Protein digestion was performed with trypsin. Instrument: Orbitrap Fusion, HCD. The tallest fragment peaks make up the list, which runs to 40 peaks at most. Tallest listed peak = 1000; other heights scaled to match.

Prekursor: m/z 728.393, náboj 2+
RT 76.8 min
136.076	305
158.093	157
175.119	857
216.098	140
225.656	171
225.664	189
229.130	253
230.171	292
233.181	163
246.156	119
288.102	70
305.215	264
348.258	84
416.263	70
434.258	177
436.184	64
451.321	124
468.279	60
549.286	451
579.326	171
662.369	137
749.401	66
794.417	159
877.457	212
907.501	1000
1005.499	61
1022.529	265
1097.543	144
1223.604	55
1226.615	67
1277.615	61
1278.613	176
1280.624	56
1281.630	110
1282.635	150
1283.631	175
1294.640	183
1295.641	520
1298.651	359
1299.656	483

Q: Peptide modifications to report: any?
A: Yes. Modification(s): a TMTpro tag on the N-terminus.

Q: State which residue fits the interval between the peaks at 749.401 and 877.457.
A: With a residue mass of 128.059, glutamine (Q) matches the gap of 128.056.

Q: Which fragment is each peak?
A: y1 at 175.119 | y2 at 246.156 | y4 at 416.263 | y5 at 579.326 | y7 at 794.417 | y8 at 907.501 | y9 at 1022.529 | b1 at 434.258 | b2 at 549.286 | b3 at 662.369 | b4 at 749.401 | b5 at 877.457 | b7 at 1097.543 | y1-NH3 at 158.093 | y2-NH3 at 229.130 | y9-NH3 at 1005.499 | SQ internal at 216.098 | SQYG internal at 436.184 | imm. Y at 136.076 | whole tag at 305.215

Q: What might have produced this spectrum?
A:
1. [TMTpro]-EDISQYGIAR, 0.99

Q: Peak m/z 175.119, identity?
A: m/z 175.119 corresponds to y1, i.e. the last residue (R), charge 1+.